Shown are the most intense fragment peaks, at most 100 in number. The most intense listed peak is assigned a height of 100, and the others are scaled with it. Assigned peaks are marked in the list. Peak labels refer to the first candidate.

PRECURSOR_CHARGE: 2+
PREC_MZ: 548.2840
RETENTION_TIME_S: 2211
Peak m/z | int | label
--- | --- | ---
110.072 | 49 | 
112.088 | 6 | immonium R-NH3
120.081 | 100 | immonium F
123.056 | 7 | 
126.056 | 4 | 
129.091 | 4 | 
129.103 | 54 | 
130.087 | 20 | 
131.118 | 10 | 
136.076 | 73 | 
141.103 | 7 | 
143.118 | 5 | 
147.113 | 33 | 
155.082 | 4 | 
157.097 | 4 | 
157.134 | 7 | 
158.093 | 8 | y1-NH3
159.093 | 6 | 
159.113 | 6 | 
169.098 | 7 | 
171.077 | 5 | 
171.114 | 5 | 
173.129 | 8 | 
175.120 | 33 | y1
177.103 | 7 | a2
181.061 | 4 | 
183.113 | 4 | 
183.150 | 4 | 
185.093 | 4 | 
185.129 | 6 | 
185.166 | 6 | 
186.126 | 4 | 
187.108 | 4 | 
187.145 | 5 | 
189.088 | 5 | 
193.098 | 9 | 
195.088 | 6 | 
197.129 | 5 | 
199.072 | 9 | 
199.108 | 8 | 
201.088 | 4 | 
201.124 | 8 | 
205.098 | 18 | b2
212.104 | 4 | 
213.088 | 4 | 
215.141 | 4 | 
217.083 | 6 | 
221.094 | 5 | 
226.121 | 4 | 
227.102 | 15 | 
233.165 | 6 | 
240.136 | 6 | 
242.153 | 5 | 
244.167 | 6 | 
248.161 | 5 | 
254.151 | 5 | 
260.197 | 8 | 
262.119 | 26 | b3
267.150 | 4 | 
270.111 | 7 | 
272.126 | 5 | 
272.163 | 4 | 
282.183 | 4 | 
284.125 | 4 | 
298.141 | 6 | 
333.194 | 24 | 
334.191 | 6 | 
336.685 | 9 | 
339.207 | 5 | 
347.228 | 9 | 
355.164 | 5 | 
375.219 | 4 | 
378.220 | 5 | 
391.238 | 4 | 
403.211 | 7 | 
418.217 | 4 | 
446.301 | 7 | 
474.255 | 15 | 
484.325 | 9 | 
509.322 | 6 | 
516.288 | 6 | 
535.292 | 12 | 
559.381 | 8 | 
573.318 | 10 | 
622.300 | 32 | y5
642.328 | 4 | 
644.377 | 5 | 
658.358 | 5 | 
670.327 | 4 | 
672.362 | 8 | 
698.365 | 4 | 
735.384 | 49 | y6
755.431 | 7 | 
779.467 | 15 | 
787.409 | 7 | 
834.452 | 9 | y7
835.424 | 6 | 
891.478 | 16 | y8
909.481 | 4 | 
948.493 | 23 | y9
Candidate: FGGVLSQMTR
Certainty: 99%
Modified residues: none
Monoisotopic mass: 1094.5543 Da
Error: -0.7 ppm
Explained intensity: 30%

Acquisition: Digestion enzyme: trypsin. Spectra were acquired by HCD fragmentation.